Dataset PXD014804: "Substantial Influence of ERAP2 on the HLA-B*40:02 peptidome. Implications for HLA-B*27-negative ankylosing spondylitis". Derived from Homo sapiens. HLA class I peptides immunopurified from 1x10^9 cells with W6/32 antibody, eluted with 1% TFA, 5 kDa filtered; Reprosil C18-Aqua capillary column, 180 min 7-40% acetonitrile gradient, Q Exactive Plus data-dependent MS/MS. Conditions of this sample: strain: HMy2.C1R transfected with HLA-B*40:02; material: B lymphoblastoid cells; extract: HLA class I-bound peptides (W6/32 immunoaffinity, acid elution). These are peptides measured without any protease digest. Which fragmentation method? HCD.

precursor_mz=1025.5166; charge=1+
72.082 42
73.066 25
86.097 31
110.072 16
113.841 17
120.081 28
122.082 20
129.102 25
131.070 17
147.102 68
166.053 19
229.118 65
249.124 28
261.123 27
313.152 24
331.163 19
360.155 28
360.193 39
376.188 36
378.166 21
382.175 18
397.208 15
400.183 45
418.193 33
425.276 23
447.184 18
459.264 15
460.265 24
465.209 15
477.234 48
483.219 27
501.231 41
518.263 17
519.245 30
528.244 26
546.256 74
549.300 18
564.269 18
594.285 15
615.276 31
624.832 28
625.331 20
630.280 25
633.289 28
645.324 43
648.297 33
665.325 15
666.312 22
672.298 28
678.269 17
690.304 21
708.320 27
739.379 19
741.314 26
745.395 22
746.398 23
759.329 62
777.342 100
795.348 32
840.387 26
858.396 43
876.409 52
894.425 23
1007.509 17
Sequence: VEFTSSGSVL
Certainty: very strong, 99%
Mods: none; Chemical formula: C45H72N10O17; Calculated mass: 1024.5077 Da; Share of listed intensity explained: 38%; Cleavages seen: 7 of 9; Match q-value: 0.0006; Taxon: Homo sapiens
Explained peaks:
m/z 72.082: Imm-V
m/z 86.097: Imm-L/I
m/z 120.081: Imm-F
m/z 229.118: b2
m/z 331.163: SGSV internal
m/z 360.155: EFT-H2O internal
m/z 376.188: b3
m/z 378.166: EFT internal
m/z 477.234: b4
m/z 546.256: b5-H2O
m/z 564.269: b5
m/z 633.289: b6-H2O
m/z 690.304: b7-H2O
m/z 708.320: b7
m/z 777.342: b8-H2O
m/z 795.348: b8
m/z 876.409: b9-H2O
m/z 894.425: b9
m/z 1007.509: precursor-H2O